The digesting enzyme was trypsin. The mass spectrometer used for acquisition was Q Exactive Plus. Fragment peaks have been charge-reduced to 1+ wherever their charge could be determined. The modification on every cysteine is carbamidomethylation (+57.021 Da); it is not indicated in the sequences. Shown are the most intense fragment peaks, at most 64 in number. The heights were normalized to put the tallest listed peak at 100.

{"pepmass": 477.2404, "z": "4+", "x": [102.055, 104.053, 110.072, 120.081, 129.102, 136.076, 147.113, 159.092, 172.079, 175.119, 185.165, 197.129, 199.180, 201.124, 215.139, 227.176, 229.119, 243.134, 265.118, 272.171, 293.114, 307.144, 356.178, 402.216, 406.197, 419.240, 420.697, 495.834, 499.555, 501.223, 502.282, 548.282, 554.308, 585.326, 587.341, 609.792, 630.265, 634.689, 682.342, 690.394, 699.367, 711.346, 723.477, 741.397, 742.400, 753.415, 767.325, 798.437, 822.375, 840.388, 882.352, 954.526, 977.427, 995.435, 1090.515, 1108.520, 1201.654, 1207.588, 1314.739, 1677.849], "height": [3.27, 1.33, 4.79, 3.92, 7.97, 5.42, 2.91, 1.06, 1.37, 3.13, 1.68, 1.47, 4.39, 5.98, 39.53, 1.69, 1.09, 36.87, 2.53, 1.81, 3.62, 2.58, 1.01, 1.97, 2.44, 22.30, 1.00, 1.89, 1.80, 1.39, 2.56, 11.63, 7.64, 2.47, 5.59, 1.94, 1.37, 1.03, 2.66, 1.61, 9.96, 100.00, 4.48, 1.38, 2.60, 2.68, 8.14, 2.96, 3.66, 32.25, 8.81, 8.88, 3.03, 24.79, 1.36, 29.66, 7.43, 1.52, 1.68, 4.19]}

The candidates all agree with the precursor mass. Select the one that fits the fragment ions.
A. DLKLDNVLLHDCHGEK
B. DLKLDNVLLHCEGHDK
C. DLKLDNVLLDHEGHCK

C, sequence DLKLDNVLLDHEGHCK. Series b and y, matched ions: 11 for A, 10 for B and 14 for C.

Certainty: 0.99
Interpreted peaks: 1108.520 y9 | 995.435 y8 | 699.367 b6 | 882.352 y7 | 767.325 y6 | 129.102 y1-H2O | 201.124 a2 | 110.072 immonium H | 1677.849 y14 | 102.055 immonium E | 977.427 y8-H2O | 798.437 b7 | 147.113 y1 | 682.342 b6-NH3 | 307.144 y2 | 585.326 b5 | 1207.588 y10 | 501.223 y4 | 630.265 y5 | 1090.515 y9-H2O | 229.119 b2